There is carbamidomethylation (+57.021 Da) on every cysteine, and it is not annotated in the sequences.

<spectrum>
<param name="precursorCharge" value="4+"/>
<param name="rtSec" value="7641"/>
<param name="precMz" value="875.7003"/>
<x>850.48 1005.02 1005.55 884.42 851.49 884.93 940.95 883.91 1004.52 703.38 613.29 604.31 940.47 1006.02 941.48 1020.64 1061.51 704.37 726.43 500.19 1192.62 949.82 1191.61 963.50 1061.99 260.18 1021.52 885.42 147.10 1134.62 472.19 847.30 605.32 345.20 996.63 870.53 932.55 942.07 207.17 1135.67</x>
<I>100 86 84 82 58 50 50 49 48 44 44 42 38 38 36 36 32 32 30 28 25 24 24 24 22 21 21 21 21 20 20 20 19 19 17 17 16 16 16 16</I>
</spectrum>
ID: SFQHLLQTLNRPDSELQLSTGNGLFVNN[Deamidated]DLK, 0.50; SFQHLLQTLNRPDSELQLSTGNGLFVN[Deamidated]NDLK, 0.50
Measured neutral mass: 3498.772 Da
Annotated peaks (first sequence): 147.10: y1; 207.17: a2; 260.18: y2; 345.20: b3-H2O; 472.19: y4-H2O or a4; 500.19: b4; 604.31: y5; 605.32: y5 isotope; 613.29: b5; 703.38: y6; 726.43: b6; 850.48: y7; 851.49: y7 isotope; 883.91: b15 2+; 940.95: b16 2+; 963.50: y8; 1005.02: b17 2+; 1020.64: y9; 1021.52: y9 isotope; 1061.51: b18 2+; 1134.62: y10; 1135.67: y10 isotope; 1191.61: y11

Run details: The biological material was derived from Mus musculus. The digesting enzyme was trypsin. Fragment m/z values are accurate only to about 0.5.